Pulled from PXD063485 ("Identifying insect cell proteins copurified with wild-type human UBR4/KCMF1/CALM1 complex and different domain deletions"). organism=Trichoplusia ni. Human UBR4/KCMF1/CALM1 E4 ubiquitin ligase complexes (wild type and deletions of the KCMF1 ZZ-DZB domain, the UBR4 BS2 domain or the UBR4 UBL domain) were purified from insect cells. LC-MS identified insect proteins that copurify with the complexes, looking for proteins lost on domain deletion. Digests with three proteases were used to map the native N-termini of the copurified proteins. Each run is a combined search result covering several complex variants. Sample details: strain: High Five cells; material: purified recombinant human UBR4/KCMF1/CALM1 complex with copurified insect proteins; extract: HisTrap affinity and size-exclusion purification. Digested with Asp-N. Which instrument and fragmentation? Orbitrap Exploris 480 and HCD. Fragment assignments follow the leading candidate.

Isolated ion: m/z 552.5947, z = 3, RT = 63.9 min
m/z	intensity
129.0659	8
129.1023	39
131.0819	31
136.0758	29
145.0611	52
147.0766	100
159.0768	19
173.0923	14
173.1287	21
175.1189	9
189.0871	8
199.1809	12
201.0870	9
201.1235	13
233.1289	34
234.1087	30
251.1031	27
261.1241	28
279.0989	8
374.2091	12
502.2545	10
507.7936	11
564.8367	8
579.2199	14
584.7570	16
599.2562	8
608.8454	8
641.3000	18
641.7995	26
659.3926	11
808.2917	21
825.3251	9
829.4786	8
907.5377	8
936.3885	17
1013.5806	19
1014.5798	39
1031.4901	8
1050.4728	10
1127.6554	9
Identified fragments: y2 147.0766 | y3 234.1087 | b2 279.0989 | b4 579.2199 | b7 808.2917 | b8 936.3885 | y2-H2O 129.0659 | y10-NH3++ 502.2545 | a2 251.1031 | int(PYL) 374.2091 | immonium Y 136.0758
Proposed peptides:
  DYYHGGDKPYLISGA - 0.90
Modified residues: none; Chemical formula: C76H106N18O24; Calculated mass: 1654.7627 Da; Error: -0.3 ppm; Matched intensity: 36%; Cleavages seen: 6 of 14; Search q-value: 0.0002; Protein match: Coatomer subunit beta' (LOC113504086, A0A7E5WNS7); Taxon: Trichoplusia ni; Neutral mass: 1654.762 Da; Order not shown by the fragments: D1-Y2, Y3-H4, G5-D7, P9-I12, G14-A15